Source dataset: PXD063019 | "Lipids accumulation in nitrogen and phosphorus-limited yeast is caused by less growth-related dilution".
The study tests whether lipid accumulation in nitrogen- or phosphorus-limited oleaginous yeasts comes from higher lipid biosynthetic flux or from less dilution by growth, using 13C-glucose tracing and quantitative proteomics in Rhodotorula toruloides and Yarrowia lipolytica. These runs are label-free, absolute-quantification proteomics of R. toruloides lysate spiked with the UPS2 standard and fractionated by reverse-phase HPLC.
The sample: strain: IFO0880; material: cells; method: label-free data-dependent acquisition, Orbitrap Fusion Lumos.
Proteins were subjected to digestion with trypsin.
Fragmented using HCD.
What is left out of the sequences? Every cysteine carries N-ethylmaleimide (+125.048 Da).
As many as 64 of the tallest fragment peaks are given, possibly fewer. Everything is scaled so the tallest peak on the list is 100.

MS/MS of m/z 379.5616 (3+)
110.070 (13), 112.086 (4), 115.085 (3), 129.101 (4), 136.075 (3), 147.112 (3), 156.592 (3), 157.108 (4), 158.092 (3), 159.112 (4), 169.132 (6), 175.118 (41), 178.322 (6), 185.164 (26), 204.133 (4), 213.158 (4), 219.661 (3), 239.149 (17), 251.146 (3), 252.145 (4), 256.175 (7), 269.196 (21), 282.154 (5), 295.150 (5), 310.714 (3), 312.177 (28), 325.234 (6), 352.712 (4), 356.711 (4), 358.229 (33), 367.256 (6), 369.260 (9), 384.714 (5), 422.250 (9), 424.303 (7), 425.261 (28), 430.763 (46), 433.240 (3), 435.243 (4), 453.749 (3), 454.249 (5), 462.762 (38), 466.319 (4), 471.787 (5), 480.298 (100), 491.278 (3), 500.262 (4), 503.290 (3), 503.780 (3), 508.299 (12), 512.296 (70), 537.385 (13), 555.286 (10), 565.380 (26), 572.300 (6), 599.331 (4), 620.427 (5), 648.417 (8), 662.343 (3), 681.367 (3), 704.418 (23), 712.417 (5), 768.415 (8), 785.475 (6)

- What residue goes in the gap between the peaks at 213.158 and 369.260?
  The distance between the peaks is 156.102, which fits the residue mass of arginine (R), 156.101.

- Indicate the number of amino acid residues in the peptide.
  9 residues in total.

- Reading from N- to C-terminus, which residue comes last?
  The residue is arginine (R).

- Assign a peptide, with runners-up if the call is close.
  1. LVRPVM[Oxidation]IHR [99%]

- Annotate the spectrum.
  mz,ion
110.070,Imm-H
112.086,Imm-R-NH3
156.592,y2^2
157.108,y1-H2O
158.092,y1-NH3
175.118,y1
185.164,a2
213.158,b2
256.175,VR internal
295.150,y2-NH3
312.177,y2
352.712,y6-CH4SO^2
356.711,b6^2
358.229,precursor-CH4SO^3
369.260,b3
384.714,y6^2
425.261,y3
430.763,y7-CH4SO^2
454.249,y7-NH3^2
462.762,y7^2
480.298,y8-CH4SO^2
500.262,RPVM[Oxidation] internal
503.780,y8-NH3^2
508.299,y4-CH4SO
512.296,y8^2
537.385,a5
565.380,b5
572.300,y4
648.417,b6-CH4SO
704.418,y6-CH4SO
712.417,b6
768.415,y6

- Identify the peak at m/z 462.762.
  m/z 462.762: y7^2, the last 7 residues (RPVMIHR), charge 2+.

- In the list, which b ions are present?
  b2, b3, b5 and b6.

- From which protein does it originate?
  Threonine--tRNA ligase, cytoplasmic (AAT19DRAFT_15848, A0A2T0A512, Rhodotorula toruloides), residues 638 to 646 (shared; other genes: 3).

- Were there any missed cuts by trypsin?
  No, none.